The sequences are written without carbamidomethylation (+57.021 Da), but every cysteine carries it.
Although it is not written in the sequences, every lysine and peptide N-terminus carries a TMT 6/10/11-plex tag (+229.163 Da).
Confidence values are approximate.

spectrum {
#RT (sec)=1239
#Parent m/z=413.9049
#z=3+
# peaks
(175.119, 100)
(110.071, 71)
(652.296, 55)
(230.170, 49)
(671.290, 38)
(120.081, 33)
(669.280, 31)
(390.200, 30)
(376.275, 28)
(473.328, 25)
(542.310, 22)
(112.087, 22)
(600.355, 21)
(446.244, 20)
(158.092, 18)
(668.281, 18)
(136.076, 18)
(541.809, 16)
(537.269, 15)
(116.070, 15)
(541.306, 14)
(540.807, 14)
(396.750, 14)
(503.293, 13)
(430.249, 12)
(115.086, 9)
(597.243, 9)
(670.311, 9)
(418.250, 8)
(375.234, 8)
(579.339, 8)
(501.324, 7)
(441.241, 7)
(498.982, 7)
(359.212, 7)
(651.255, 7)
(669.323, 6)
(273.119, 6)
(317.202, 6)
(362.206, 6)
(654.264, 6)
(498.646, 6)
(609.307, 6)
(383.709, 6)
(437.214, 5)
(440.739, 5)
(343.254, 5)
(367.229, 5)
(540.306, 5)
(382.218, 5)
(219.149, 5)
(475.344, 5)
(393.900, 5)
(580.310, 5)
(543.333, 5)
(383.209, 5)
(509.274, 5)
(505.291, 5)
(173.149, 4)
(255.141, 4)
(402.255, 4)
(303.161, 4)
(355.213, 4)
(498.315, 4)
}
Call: EALGHQVTR
Match confidence: 99%
Modifications: only the fixed ones; Bond coverage: 7 of 8; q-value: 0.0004; Protein: Probable arginine--tRNA ligase, mitochondrial (Rars2, Q3U186); Position in protein: 159-167; Precursor neutral mass: 1238.693 Da
Peak labels: 175.119 -> y1 +R, 375.234 -> y3 +VT, 503.293 -> y4 +Q, 359.212 -> b1 +E, 430.249 -> b2 +A, 543.333 -> b3 +L, 600.355 -> b4 +G, 158.092 -> y1-NH3, 402.255 -> a2, 110.071 -> imm H, 112.087 -> imm R-NH3, 230.170 -> cleaved tag

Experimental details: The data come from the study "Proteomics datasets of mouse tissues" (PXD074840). Sample origin: Mus musculus. Experimental condition: strain: C57BL/6N; sex: male and female mixed in TMT set. The digesting enzyme was trypsin. Precursors were fragmented using HCD; instrument: Orbitrap Exploris 240.